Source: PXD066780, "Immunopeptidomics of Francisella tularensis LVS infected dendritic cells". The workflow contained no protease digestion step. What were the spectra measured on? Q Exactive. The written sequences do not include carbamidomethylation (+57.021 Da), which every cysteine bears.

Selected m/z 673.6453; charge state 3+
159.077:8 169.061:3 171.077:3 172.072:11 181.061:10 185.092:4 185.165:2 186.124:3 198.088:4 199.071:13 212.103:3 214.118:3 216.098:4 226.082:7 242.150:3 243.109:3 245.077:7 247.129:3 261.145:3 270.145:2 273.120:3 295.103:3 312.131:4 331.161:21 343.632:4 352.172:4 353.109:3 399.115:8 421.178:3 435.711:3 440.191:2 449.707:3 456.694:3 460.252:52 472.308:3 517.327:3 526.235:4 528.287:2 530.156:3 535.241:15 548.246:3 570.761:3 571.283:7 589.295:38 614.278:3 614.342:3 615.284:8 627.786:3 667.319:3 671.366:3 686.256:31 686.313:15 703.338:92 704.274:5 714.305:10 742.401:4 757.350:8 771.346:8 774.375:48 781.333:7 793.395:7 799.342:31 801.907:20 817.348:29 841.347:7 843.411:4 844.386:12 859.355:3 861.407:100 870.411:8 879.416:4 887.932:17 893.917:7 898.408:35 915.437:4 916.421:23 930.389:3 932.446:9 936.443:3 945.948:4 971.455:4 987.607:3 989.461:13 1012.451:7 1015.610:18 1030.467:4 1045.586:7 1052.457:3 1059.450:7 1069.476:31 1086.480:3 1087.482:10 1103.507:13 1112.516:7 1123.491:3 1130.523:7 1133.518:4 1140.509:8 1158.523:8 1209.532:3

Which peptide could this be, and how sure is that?
EDGDMRLVNGASANEGRVE, high

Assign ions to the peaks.
247.129,y2
460.252,y4
589.295,y5
703.338,y6
352.172,y6++
774.375,y7
861.407,y8
932.446,y9
989.461,y10
1103.507,y11
801.907,y15++
887.932,y17++
245.077,b2
704.274,b6
817.348,b7
916.421,b8
1030.467,b9
1087.482,b10
1158.523,b11
936.443,b18++
571.283,y5-H2O
686.313,y6-NH3
757.350,y7-NH3
844.386,y8-NH3
971.455,y10-H2O
1086.480,y11-NH3
793.395,y15-NH3++
879.416,y17-NH3++
399.115,b4-H2O
530.156,b5-H2O
686.256,b6-H2O
343.632,b6-H2O++
799.342,b7-H2O
898.408,b8-H2O
449.707,b8-H2O++
1012.451,b9-H2O
1069.476,b10-H2O
535.241,b10-H2O++
1140.509,b11-H2O
570.761,b11-H2O++
614.278,b12-H2O++
1130.523,a11
159.077,internal-AS
172.072,internal-NG
186.124,internal-VN-CO
198.088,internal-GAS-H2O
214.118,internal-VN
216.098,internal-GAS
243.109,internal-NGA
273.120,internal-SAN

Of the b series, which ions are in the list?
b2, b6, b7, b8, b9, b10, b11 and b18.

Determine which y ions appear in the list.
y2, y4, y5, y6, y7, y8, y9, y10, y11, y15 and y17.

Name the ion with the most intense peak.
The ion y8 gives the peak at m/z 861.407; it corresponds to the last 8 residues (SANEGRVE), charge 1+.